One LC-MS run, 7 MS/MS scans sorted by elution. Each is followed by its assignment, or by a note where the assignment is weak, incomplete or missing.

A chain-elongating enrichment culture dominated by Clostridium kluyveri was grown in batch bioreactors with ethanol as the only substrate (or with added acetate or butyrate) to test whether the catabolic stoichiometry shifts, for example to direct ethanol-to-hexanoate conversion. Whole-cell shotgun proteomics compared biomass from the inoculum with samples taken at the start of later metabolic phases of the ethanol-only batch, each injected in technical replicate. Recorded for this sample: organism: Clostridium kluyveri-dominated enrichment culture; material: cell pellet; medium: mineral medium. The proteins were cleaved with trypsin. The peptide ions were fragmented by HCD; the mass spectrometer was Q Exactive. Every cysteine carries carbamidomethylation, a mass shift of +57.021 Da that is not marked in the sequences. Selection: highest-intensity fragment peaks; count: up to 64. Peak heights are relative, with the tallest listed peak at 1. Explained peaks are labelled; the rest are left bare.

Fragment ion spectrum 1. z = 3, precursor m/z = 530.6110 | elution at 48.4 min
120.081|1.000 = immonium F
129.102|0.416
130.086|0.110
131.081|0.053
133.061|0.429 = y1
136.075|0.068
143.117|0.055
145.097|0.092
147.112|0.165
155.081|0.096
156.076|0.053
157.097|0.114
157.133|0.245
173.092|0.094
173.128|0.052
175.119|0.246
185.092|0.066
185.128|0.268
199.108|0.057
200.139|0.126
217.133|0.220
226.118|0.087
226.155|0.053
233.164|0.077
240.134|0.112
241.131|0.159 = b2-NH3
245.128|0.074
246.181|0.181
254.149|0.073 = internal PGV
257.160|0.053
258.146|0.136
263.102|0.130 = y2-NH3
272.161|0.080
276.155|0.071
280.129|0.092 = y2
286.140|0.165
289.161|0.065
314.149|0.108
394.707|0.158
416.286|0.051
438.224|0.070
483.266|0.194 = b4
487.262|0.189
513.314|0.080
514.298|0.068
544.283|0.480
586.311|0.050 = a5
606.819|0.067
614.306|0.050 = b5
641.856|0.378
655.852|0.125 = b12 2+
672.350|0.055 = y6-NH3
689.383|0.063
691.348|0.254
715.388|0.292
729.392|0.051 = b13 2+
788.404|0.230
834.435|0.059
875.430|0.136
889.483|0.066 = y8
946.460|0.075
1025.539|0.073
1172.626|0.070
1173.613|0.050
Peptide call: TRPQMSTVRPGVFN
Certainty: 0.90
Intensity explained: 27%; Order not fixed by the main ion series: T1-Q4, T7-V12

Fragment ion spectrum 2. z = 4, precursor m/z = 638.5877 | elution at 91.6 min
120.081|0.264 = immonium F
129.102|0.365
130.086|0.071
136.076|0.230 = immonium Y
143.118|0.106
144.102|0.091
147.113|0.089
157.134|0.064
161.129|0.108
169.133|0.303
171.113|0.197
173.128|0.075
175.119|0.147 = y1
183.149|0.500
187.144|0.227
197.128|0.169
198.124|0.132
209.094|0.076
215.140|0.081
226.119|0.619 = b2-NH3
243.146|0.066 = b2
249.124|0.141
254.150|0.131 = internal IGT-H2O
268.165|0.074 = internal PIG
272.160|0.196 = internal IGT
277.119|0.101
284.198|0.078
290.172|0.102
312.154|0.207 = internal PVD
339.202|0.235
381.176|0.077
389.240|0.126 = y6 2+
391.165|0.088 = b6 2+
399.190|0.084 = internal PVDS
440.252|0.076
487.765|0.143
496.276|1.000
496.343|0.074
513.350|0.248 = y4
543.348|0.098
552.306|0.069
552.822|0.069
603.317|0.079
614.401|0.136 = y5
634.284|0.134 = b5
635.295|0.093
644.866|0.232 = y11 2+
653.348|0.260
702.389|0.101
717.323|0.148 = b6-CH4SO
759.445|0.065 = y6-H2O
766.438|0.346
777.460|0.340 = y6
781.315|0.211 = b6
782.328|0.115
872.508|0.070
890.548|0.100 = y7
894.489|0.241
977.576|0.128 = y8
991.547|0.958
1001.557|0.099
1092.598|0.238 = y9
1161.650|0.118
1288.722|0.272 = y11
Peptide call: NKFEDM(ox)PIGTIPVDSIYTPIKR via the M+1 peak
Certainty: 0.99
Intensity explained: 38%; Order not fixed by the main ion series: N1-K2, F3-D5, P7-I11, P12-V13, P19-K21

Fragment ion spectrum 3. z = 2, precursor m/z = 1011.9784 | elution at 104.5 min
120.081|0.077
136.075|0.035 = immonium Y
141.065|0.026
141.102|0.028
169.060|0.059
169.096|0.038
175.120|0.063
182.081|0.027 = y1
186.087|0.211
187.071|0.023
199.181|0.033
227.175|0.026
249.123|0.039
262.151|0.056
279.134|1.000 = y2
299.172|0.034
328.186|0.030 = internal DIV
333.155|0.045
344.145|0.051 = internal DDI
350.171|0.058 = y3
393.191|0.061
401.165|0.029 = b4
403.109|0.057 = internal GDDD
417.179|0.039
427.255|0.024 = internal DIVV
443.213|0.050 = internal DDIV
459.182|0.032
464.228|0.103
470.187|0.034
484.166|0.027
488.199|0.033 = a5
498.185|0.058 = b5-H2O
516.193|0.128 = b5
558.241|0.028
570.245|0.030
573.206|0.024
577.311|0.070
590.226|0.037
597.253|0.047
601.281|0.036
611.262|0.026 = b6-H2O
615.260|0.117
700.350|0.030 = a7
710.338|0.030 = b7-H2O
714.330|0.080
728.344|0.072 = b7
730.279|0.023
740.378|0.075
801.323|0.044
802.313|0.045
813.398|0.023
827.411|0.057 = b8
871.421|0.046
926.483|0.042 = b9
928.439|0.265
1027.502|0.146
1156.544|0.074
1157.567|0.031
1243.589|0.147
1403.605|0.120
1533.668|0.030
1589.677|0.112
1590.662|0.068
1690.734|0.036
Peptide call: IGDDDIVVVGGTENMSAAPY
Certainty: 0.90
Intensity explained: 39%; Order not fixed by the main ion series: I1-D4, I6-V7, G10-A17

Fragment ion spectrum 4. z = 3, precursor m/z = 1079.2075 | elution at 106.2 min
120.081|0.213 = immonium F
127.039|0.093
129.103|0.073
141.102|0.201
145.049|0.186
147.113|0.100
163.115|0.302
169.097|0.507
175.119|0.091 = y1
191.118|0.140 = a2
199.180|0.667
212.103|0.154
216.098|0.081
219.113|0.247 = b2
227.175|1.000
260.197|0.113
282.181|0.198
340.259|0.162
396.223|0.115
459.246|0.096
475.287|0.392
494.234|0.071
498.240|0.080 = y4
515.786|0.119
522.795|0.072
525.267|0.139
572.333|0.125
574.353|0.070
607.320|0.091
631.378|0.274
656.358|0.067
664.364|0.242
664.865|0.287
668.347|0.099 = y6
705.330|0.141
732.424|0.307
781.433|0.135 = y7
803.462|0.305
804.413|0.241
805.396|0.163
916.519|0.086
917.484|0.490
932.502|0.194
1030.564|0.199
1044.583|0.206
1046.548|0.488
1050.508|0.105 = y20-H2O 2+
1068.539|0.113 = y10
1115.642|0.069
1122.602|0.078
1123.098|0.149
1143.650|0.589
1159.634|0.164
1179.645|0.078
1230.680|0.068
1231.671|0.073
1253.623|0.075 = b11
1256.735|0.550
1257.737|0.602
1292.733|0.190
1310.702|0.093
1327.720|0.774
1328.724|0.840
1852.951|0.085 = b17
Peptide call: FALPNSEIMIHQPLGGFQGQATDIGIHADR via the M+2 peak
Certainty: 0.40
Other contenders: FALPN(deam)SEIMIHQPLGGFQGQATDIGIHADR via the M+1 peak, probability 0.35; FALPNSEIMIHQ(deam)PLGGFQGQATDIGIHADR via the M+1 peak, probability 0.05; FALPNSEIMIHQPLGGFQ(deam)GQATDIGIHADR via the M+1 peak, probability 0.05
The extra dalton could be deamidation or an isotope peak.

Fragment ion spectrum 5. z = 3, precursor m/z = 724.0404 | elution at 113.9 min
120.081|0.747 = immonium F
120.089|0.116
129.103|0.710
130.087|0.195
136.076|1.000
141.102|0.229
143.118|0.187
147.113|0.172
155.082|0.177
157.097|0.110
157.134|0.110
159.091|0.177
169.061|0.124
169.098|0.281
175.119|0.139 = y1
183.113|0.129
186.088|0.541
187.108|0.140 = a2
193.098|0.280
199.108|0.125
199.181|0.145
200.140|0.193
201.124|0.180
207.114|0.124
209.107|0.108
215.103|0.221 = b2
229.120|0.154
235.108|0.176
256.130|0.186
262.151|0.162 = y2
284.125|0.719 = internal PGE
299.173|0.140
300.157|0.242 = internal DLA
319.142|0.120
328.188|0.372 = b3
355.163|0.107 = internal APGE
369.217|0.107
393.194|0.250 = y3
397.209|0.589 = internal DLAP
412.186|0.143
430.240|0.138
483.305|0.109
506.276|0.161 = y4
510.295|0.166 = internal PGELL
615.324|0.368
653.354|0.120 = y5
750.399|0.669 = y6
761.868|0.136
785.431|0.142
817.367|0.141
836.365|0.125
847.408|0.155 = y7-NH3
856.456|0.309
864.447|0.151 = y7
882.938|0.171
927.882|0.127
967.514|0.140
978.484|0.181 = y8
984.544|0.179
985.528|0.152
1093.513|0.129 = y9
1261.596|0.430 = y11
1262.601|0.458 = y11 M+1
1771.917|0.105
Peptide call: VDLAPGELLPADNNPFLMSR via the M+1 peak
Certainty: 0.99
Intensity explained: 42%; Order not fixed by the main ion series: V1-D2, A4-L9, P10-A11

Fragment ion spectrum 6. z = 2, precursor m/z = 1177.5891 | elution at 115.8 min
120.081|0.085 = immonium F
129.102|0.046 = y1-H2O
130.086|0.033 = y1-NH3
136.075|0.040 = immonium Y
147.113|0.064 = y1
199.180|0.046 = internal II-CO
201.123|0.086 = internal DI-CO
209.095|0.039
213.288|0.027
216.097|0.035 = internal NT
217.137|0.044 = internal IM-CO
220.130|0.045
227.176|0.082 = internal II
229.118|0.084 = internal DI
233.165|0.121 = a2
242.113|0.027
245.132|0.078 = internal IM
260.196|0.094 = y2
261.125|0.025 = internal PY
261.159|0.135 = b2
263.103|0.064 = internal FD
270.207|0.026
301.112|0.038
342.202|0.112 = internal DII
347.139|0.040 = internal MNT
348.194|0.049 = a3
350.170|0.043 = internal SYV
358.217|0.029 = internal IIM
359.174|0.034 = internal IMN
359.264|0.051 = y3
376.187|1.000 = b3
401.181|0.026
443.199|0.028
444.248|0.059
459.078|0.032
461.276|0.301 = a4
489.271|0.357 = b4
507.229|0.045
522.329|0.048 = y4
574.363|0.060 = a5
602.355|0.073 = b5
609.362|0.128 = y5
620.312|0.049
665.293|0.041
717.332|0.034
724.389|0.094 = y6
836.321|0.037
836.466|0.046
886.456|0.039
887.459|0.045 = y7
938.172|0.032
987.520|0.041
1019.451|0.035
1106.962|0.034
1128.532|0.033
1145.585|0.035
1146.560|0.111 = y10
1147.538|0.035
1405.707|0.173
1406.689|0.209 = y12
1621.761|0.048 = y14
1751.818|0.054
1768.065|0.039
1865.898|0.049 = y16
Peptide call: IFDIIMNTPYGTTYN(deam)SYVIK
Certainty: 0.80
Other contenders: IFDIIMN(deam)TPYGTTYNSYVIK, probability 0.15
The site of the modification is ambiguous.

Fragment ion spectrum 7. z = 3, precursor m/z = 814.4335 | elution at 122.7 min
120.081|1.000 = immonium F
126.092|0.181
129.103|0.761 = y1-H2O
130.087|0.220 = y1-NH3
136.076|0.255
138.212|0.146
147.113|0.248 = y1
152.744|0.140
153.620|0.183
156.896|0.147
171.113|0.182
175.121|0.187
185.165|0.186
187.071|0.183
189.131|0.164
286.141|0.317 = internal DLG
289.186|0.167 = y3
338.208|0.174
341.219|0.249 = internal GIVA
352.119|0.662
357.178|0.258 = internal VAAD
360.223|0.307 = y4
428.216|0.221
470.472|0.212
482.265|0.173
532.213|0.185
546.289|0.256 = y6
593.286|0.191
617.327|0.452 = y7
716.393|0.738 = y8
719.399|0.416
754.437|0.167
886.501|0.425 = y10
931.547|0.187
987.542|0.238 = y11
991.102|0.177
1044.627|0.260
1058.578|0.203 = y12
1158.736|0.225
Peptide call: LKDLGVM(ox)EFFSVATGIVAADAAAK via the M+1 peak
Certainty: 0.90
Intensity explained: 53%; Order not fixed by the main ion series: L1-V12, G15-I16, A19-D20